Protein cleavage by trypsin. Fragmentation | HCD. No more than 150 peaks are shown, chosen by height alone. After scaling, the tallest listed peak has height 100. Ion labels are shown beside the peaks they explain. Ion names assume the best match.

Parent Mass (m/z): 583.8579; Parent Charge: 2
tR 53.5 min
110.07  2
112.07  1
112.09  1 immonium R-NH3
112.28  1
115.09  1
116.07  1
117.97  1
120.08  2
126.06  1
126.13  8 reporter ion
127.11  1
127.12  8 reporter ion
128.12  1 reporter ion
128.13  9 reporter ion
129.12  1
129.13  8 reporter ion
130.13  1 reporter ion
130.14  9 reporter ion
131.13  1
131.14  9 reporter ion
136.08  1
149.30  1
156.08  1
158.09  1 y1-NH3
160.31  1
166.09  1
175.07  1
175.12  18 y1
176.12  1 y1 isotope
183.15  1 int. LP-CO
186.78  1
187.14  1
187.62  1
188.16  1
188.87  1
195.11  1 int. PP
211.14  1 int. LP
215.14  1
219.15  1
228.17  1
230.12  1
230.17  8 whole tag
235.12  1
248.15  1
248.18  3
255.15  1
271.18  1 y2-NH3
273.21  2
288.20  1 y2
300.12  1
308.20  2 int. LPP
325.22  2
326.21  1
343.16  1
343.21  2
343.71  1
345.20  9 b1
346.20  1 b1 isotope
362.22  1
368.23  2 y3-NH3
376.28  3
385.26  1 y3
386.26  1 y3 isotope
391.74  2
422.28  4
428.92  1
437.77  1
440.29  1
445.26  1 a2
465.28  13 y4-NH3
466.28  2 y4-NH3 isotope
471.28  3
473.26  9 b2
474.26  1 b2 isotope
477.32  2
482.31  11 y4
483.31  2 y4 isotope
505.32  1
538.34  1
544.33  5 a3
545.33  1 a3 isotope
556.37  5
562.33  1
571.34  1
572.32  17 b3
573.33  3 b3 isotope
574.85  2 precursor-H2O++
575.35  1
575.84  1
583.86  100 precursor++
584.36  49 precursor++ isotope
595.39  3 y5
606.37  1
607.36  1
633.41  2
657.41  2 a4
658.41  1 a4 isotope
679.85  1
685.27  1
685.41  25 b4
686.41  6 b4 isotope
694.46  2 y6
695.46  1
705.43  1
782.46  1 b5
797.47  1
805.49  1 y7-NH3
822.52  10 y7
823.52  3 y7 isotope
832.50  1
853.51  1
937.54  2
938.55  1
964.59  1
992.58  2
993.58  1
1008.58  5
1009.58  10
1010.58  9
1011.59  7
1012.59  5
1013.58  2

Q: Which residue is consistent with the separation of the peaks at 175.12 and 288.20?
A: gap=113.08; residue=leucine or isoleucine (L/I); residue mass=113.08

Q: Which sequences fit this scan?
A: (tmt)-DQVLPPLR
Probability: 99%

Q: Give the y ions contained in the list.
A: y1, y2, y3, y4, y5, y6 and y7.

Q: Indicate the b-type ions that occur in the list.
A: b1, b2, b3, b4 and b5.

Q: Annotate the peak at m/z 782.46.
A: The ion b5 gives the peak at m/z 782.46; it corresponds to the first 5 residues (DQVLP), charge 1+.